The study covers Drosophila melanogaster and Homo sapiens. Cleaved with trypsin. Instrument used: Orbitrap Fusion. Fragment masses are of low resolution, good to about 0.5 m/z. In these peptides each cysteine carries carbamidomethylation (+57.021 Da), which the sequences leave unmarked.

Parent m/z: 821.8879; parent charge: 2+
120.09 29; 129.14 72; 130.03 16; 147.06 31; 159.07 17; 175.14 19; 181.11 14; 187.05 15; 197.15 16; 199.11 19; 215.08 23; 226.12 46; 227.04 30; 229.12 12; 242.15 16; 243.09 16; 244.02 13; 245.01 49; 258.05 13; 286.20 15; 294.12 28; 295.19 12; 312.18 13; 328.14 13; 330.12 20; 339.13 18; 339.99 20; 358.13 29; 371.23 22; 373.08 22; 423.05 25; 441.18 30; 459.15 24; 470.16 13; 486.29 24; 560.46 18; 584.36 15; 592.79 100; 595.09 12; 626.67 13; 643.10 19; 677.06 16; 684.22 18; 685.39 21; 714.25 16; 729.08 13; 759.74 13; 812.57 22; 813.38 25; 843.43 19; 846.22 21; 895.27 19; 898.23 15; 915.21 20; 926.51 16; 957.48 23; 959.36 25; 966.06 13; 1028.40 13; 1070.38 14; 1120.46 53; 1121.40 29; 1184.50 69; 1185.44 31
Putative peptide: EDLTPQIEM[Oxidation]FEFK - 99%
Mods: oxidation on M9
Molecular formula: C74H111N15O25S
Matched intensity: 44%
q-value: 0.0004
Species: Drosophila melanogaster
Assignments:
120.09  immonium F
129.14  y1-H2O
147.06  y1
245.01  b2
294.12  y2
330.12  a3
339.99  b3-H2O
358.13  b3
423.05  y3
441.18  b4-H2O
459.15  b4
592.79  y9++
684.22  b6
846.22  y6
926.51  b8
959.36  y7
1070.38  y8-NH3
1184.50  y9
1185.44  y9 M+1